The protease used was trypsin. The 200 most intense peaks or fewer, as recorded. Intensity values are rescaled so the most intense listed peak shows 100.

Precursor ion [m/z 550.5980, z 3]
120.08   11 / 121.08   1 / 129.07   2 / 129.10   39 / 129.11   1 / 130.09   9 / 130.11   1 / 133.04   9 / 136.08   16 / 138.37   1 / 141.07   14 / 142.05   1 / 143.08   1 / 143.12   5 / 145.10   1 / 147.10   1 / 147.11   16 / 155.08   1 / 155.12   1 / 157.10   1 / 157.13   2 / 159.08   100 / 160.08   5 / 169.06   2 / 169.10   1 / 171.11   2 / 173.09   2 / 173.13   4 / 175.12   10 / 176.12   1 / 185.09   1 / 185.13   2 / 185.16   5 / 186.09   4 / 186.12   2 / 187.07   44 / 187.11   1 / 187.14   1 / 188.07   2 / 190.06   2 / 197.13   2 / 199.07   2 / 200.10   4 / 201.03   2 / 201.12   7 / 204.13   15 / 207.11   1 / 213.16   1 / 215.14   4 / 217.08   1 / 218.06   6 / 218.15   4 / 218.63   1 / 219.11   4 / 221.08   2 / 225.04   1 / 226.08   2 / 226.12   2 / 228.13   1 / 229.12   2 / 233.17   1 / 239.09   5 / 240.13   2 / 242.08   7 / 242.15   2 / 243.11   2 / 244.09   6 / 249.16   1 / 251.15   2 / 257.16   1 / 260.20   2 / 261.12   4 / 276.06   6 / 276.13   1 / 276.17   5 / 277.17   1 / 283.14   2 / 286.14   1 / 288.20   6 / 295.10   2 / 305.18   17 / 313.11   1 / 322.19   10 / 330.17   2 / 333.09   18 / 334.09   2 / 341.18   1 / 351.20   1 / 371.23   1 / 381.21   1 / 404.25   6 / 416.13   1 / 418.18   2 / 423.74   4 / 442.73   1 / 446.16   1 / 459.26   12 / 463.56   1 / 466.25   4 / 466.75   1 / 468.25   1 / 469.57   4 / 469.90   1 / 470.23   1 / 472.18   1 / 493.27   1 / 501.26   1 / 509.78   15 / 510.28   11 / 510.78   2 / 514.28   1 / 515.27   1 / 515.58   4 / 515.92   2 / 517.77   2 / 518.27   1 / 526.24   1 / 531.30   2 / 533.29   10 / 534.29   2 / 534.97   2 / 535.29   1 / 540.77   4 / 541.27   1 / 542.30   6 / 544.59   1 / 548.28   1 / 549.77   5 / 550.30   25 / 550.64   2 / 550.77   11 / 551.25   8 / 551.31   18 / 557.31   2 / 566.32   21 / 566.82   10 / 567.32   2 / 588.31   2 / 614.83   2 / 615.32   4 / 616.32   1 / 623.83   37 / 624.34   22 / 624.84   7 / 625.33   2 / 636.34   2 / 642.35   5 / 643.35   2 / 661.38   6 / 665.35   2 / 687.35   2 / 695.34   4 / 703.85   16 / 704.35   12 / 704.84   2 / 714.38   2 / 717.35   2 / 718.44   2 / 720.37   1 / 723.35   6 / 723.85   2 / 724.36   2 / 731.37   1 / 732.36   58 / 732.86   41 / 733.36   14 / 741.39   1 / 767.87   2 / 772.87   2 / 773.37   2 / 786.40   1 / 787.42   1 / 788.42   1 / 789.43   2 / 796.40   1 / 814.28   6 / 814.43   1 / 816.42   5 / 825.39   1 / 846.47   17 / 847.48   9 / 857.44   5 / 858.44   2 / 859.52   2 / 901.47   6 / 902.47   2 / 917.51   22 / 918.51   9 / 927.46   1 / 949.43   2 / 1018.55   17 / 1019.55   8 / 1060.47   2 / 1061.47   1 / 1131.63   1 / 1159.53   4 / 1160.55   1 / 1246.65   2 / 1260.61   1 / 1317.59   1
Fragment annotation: y1 +K 147.11 | y2 +G 204.13 | y3 +T 305.18 | y4 +V 404.25 | y5 +E 533.29 | y6 +K 661.38 | y8 +GQ 846.47 | y8²⁺ 423.74 | y9 +A 917.51 | y9²⁺ 459.26 | y10 +T 1018.55 | y10²⁺ 509.78 | y11 +L 1131.63 | y11²⁺ 566.32 | y12 +D 1246.65 | y12²⁺ 623.83 | y13²⁺ +C[+57.0215] 703.85 | y13³⁺ 469.57 | y14²⁺ +G 732.36 | y15²⁺ +A 767.87 | b2 +DA 187.07 | b3 +G 244.09 | y1-H2O 129.10 | y1-NH3 130.09 | y2-H2O 186.12 | y2-NH3 187.11 | y10-NH3²⁺ 501.26 | y11-H2O²⁺ 557.31 | y12-H2O²⁺ 614.83 | y12-NH3²⁺ 615.32 | y13-NH3²⁺ 695.34 | y14-H2O²⁺ 723.35 | b2-H2O 169.06 | b3-H2O 226.08 | a2 159.08 | parent-H2O³⁺ 544.59 | parent²⁺ 825.39 | int(AG) 129.07 | int(TA-CO) 145.10 | int(TA-H2O) 155.08 | int(TA) 173.09 | int(VT-CO) 173.13 | int(GQ) 186.09 | int(LT-CO) 187.14 | int(GC[+57.0215]-CO) 190.06 | int(LT-H2O) 197.13 | int(VT) 201.12 | int(LT) 215.14 | int(GC[+57.0215]) 218.06 | int(DL) 229.12 | int(QK) 257.16 | int(C[+57.0215]D) 276.06 | int(DLT) 330.17 | int(GC[+57.0215]D) 333.09 | imm C(cam) 133.04 | y1-H2O+i 130.11 | a2+i 160.08 | b2+i 188.07 | int(GC[+57.0215]D)+i 334.09 | y13³⁺+i 469.90 | y13³⁺+2i 470.23 | y10²⁺+i 510.28 | y10²⁺+2i 510.78 | y11²⁺+i 566.82 | y12²⁺+i 624.34 | y12²⁺+2i 624.84 | y13²⁺+i 704.35 | y14-H2O²⁺+i 723.85 | y14-H2O²⁺+2i 724.36 | y14²⁺+i 732.86 | y14²⁺+2i 733.36 | y8+i 847.48 | y9+i 918.51 | y10+i 1019.55
Matches:
1) DAGC[+57.0215]DLTAGQKEVTGK, probability 99%
Modified residues: carbamidomethylation on C4; Theoretical neutral mass: 1648.7726 Da; Precursor mass error: -0.3 ppm; Intensity explained: 67%; Backbone bonds with an ion: 14 of 15; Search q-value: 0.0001; Precursor neutral mass: 1648.772 Da; Residues whose order the peaks leave open: G9-Q10